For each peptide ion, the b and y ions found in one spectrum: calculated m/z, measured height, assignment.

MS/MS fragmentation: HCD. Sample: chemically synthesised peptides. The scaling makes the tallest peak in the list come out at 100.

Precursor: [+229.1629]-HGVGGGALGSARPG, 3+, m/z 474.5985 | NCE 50
173.09 68 y2
184.12 62 b1++
212.63 24 b2++
262.16 7 b3++
290.67 32 b4++
319.18 24 b5++
329.19 7 y3
347.70 11 b6++
367.23 51 b1
400.23 11 y4
424.25 100 b2
450.24 1 y11++
487.26 16 y5
523.32 17 b3
544.28 68 y6
580.34 9 b4
637.36 14 b5
657.37 11 y7
694.38 25 b6
765.42 3 b7
842.45 1 y10
899.47 1 y11

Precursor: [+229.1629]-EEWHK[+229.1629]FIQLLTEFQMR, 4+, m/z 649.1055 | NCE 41
175.12 37 y1
306.16 9 y2
359.21 19 b1
390.22 100 b5+++
406.20 53 b4++
434.22 8 y3
439.24 49 b6+++
476.94 11 b7+++
488.26 64 b2
519.63 13 b8+++
581.29 39 y4
584.83 45 b5++
658.36 32 b6++
674.33 47 b3
710.33 21 y5
714.91 17 b7++
778.93 16 b8++
811.39 60 b4
835.48 3 b9++
924.46 25 y7
1037.54 13 y8
1165.60 8 y9
1278.69 1 y10

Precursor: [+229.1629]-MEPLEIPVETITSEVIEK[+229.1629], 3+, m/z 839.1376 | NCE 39
361.21 4 b1
376.28 33 y1
490.25 21 b2
505.32 42 y2
587.31 3 b3
618.40 43 y3
700.39 10 b4
717.47 23 y4
829.43 81 b5
846.51 10 y5
933.55 15 y6
942.52 100 b6
1034.59 19 y7
1039.57 1 b7
1138.64 7 b8
1147.68 2 y8
1248.72 2 y9
1267.68 5 b9
1368.73 2 b10

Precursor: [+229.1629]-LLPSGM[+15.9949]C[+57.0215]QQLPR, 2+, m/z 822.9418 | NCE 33
175.12 5 y1
272.17 13 y2
343.25 100 b1
385.26 3 y3
456.34 93 b2
513.31 3 y4
553.39 2 b3
595.28 2 y10++
640.42 3 b4
641.37 3 y5
651.82 1 y11++
697.44 4 b5
801.40 4 y6
844.48 3 b6
1132.57 1 b8
1189.55 11 y10
1260.63 1 b9
1302.63 2 y11

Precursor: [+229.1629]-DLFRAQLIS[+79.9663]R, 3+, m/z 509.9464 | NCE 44
175.12 16 y1
345.20 90 b1
381.23 25 b4++
416.75 8 b5++
458.28 100 b2
480.78 49 b6++
537.32 14 b7++
593.86 3 b8++
605.35 35 b3
832.49 4 b5

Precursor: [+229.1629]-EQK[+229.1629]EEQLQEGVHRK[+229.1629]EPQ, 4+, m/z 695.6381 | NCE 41
147.08 28 y1
244.13 63 y2
359.21 48 b1
422.77 25 b3++
487.29 62 b4++
512.30 13 y6++
551.81 60 b5++
590.34 77 y8++
615.84 100 b6++
632.01 6 b12+++
654.86 21 y9++
672.38 57 b7++
684.04 9 b13+++
718.89 16 y10++
730.43 28 y4
736.41 56 b8++
765.09 11 y15+++
775.44 16 y11++
800.93 30 b9++
807.78 21 y16+++
829.44 50 b10++
839.47 20 y12++
878.98 12 b11++
903.99 18 y13++
947.51 13 b12++
968.51 10 y14++
1023.59 15 y6
1025.56 11 b13++

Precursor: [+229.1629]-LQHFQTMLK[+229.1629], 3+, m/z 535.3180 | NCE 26
304.69 49 b3++
376.28 48 y1
378.22 43 b4++
425.26 5 y5++
442.25 100 b5++
471.31 19 b2
489.36 65 y2
492.78 52 b6++
498.79 11 y6++
558.30 22 b7++
608.37 66 b3
614.84 5 b8++
620.40 46 y3
721.45 95 y4
755.44 21 b4
849.51 35 y5
883.50 3 b5
996.57 5 y6